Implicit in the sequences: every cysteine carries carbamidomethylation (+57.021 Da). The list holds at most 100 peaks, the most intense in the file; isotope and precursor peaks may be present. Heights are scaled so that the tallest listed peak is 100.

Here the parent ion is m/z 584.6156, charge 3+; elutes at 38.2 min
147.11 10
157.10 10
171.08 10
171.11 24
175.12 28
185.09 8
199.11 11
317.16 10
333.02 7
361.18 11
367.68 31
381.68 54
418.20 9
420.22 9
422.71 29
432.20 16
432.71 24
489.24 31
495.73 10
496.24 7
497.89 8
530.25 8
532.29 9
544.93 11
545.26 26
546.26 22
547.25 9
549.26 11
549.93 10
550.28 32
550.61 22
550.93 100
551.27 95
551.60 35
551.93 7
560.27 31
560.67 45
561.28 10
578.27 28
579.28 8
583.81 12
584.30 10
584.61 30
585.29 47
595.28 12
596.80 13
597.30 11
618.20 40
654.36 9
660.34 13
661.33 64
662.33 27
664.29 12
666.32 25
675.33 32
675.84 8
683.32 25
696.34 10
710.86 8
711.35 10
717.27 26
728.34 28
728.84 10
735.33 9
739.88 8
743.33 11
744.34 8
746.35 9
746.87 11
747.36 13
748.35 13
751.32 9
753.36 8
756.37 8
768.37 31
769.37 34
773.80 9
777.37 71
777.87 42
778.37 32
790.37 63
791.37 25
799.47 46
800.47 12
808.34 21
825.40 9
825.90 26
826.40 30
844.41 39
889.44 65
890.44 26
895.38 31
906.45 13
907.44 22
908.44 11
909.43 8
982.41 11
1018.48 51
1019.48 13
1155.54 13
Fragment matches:
m/z 175.12: y1
m/z 361.18: y3
m/z 489.24: y4
m/z 560.27: y5
m/z 661.33: y6
m/z 790.37: y7
m/z 889.44: y8
m/z 1018.48: y9
m/z 1155.54: y10
m/z 578.27: y10^2
m/z 777.37: y14^2
m/z 825.90: y15^2
m/z 550.93: y15^3
m/z 199.11: b2
m/z 367.68: b7^2
m/z 432.20: b8^2
m/z 683.32: y12-NH3^2
m/z 768.37: y14-H2O^2
m/z 579.28: b6-H2O
m/z 171.11: a2
m/z 584.61: precursor^3
m/z 551.27: y15^3 M+1
m/z 551.60: y15^3 M+2
m/z 551.93: y15^3 M+3
m/z 561.28: y5 M+1
m/z 662.33: y6 M+1
m/z 777.87: y14^2 M+1
m/z 778.37: y14^2 M+2
m/z 791.37: y7 M+1
m/z 826.40: y15^2 M+1
m/z 890.44: y8 M+1
m/z 1019.48: y9 M+1
Leading candidate: TPGNNLHEVETAQGQ[Deamidated]R [0.90] / TPGNNLHEVETAQ[Deamidated]GQR [0.05]
The fragments leave the site open.
Mods: deamidation on Q15; Calculated monoisotopic mass: 1750.8234 Da; Precursor error: +0.9 ppm; Intensity explained: 50%; Bond coverage: 11 of 15; Species: Homo sapiens; Observed mass: 1750.825 Da; Order taken from the database: G3-L6, G14-Q15

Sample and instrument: Species: Homo sapiens. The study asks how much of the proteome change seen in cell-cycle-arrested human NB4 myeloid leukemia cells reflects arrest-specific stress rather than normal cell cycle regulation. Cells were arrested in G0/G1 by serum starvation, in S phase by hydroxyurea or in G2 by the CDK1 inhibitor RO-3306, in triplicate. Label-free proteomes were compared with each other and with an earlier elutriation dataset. Sample details: strain: NB4; material: cells; medium: RPMI-1640; method: label-free nanoLC-MS/MS, Q Exactive, Top10 HCD. The sample was digested using trypsin. Tandem mass spectra were obtained by HCD.